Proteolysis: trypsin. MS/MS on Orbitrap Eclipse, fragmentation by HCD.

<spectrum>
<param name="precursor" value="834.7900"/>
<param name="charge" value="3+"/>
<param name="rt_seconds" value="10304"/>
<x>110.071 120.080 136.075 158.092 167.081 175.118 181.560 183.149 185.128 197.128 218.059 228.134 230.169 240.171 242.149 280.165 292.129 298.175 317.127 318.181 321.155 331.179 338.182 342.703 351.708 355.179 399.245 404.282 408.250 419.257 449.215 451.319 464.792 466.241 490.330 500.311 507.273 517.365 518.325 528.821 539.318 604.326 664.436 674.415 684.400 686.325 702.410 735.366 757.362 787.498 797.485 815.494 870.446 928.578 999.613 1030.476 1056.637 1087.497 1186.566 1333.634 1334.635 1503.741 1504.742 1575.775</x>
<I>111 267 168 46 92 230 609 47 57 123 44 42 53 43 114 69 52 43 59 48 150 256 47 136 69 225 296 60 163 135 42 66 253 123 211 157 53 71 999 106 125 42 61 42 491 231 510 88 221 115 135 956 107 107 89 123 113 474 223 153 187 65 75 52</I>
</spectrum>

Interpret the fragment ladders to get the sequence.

For precursor m/z 834.7900 and charge 3+: neutral mass 2501.348 Da.

y series, read from the C-terminus, starting from water plus a proton (19.018):
y1 175.118: +156.100 = R
y2 338.182: +163.064 = Y
y ion 466.241: +128.059 = a gap that could be Q, or A + G
y ion 686.325: +220.084 = a gap that could be G + Y
y ion 757.362: +71.037 = A
y ion 870.446: +113.084 = L/I
y ion 1030.476: +160.030 = C(+57.02)
y ion 1087.497: +57.021 = G
y ion 1186.566: +99.069 = V
y ion 1333.634: +147.068 = F
y ion 1503.741: +170.107 = a gap that could be A + V, or G + L/I
How far from the last y ion to MH+? 998.61 = a stretch of undetermined residues

We read the b series from the N-terminus, starting from a proton (1.007):
b ion 419.257: +418.250 = perhaps N, or G + G, after taking off the terminal +304.21
b ion 518.325: +99.068 = V
b ion 702.410: +184.085 = a gap that could be P + S
b ion 815.494: +113.084 = L/I
b ion 928.578: +113.084 = L/I
b ion 999.613: +71.035 = A
b ion 1056.637: +57.024 = G

Given the precursor mass, the b ion at 1056.637 and the y ion at 1333.634 break bonds that are 113.09 apart: L/I

Combined: {418.250}V{184.085}LLAGLFVGC[Carbamidomethyl]LA{220.084}{128.059}YR. These steps give only the mass of each gap. Mass does not tell L from I, so L stands for either.

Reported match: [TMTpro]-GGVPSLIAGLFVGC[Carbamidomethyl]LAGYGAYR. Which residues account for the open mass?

418.250 = [TMTpro]-GG (calculated 418.250)
184.085 = PS (calculated 184.085)
220.084 = GY (calculated 220.085)
128.059 = GA (calculated 128.059)
Its calculated mass is 2501.343 Da, and the precursor gives 2501.348.

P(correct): 99%
Explained peaks: 120.080 F immonium; 136.075 Y immonium; 158.092 y(1)-NH3+; 175.118 y(1)+; 185.128 int. IA; 197.128 int. VP; 218.059 int. GC[Carbamidomethyl]; 242.149 int. IAG; 280.165 int. PSL-H2O; 292.129 int. AGY; 298.175 int. PSL; 317.127 int. VGC[Carbamidomethyl]; 318.181 int. GLF; 321.155 y(2)-NH3+; 338.182 y(2)+; 419.257 b(2)+; 449.215 y(4)-NH3+; 466.241 y(4)+; 490.330 a(3)+; 500.311 b(3)-H2O+; 518.325 b(3)+; 539.318 int. PSLIAG; 674.415 a(5)+; 684.400 b(5)-H2O+; 686.325 y(6)+; 702.410 b(5)+; 757.362 y(7)+; 787.498 a(6)+; 797.485 b(6)-H2O+; 815.494 b(6)+; 870.446 y(8)+; 928.578 b(7)+; 999.613 b(8)+; 1030.476 y(9)+; 1056.637 b(9)+; 1087.497 y(10)+; 1186.566 y(11)+; 1333.634 y(12)+; 1334.635 y(12)+ isotope; 1503.741 y(14)+; 1504.742 y(14)+ isotope